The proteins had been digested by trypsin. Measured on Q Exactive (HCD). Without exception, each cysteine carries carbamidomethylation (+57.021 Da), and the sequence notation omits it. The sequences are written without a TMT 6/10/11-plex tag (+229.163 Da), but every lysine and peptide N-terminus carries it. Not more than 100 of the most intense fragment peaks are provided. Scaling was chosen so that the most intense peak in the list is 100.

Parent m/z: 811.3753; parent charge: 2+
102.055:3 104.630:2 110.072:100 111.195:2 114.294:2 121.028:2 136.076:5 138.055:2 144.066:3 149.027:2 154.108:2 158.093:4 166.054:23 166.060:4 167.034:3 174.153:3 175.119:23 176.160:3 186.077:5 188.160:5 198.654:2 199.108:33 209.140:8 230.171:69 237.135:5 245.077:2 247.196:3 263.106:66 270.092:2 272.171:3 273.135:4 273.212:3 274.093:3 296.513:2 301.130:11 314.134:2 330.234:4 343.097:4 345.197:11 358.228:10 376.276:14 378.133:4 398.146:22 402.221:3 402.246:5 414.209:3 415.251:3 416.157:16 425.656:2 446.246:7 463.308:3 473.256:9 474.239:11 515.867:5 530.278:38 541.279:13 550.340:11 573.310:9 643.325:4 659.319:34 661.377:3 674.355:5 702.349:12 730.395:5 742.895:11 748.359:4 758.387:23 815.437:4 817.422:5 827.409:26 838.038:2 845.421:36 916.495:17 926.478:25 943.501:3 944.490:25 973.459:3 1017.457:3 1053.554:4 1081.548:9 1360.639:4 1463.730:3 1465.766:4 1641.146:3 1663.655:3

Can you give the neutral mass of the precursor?
Take the m/z, subtract 1.00728, multiply what remains by 2, and you get 1620.736 Da.

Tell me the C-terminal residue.
Methionine, i.e. M.

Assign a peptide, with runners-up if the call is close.
QGDEVSVHYDPM[+15.9949]
Posterior probability: 0.85
Competing matches: QGDEVSVHYDP[+15.9949]M (confidence 0.15)
Localization is not certain.

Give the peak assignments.
imm. E = 102.06, imm. H = 110.07, imm. Y = 136.08, y1 = 166.05, y2-CH4SO = 199.11, internal VH-CO = 209.14, cleaved tag = 230.17, internal VH = 237.14, internal DE = 245.08, y2 = 263.11, internal HY-CO = 273.14, internal HY = 301.13, y3-CH4SO = 314.13, a1 = 330.23, b1 = 358.23, y3 = 378.13, b2 = 415.25, internal HYD = 416.16, b3 = 530.28, b8²⁺ = 541.28, b4 = 659.32, a5 = 730.40, b5 = 758.39, a6 = 817.42, b6-H2O = 827.41, b6 = 845.42, a7 = 916.50, b7-H2O = 926.48, b7 = 944.49, a8 = 1053.55, b8 = 1081.55

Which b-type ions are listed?
b1, b2, b3, b4, b5, b6, b7 and b8.

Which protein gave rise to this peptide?
Methylcrotonoyl-CoA carboxylase subunit alpha, mitochondrial (Mccc1, Q99MR8), residues 418 to 429.

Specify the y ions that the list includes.
y1, y2 and y3.

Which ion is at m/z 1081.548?
Ion b8 is the peak at m/z 1081.548: the first 8 residues (QGDEVSVH), charge 1+.